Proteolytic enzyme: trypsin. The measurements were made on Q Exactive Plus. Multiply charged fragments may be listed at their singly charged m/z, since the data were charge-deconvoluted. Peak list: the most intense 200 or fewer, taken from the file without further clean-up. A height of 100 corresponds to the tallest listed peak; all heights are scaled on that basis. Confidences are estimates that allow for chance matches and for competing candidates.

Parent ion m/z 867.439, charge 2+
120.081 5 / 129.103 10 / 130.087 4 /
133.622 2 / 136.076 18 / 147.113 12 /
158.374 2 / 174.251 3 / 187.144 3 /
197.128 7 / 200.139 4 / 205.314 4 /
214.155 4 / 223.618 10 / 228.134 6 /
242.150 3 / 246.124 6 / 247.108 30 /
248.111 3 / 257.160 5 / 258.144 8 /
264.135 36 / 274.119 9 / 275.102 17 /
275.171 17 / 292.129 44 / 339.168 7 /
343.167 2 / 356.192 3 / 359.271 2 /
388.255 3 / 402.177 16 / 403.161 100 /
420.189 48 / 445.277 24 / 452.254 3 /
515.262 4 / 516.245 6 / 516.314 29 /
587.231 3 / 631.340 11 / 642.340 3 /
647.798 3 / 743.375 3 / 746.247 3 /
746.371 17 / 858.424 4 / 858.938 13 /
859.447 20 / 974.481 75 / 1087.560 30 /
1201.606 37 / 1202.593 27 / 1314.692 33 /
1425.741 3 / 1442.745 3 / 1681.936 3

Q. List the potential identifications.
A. QYQINIDIDDAGLQK, 99%

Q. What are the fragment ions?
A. y1-H2O 129.103 | y1-NH3 130.087 | imm(Y) 136.076 | y1 147.113 | int IN-CO 200.139 | int QI-CO 214.155 | int IN 228.134 | int QI 242.150 | y2-H2O 257.160 | y2-NH3 258.144 | a2 264.135 | b2-H2O 274.119 | b2-NH3 275.102 | y2 275.171 | b2 292.129 | int QIN 356.192 | y3 388.255 | b3-H2O 402.177 | b3-NH3 403.161 | b3 420.189 | y4 445.277 | b4-H2O 515.262 | b4-NH3 516.245 | y5 516.314 | y6 631.340 | b6-NH3 743.375 | y7 746.371 | precursor-H2O^2 858.424 | y8 859.447 | y9 974.481 | y10 1087.560 | y11 1201.606 | y12 1314.692 | y13 1442.745

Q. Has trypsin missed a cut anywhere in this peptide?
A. No.

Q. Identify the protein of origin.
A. Uncharacterized protein (NVIE_021810, A0A060HSL5), residues 2 to 16.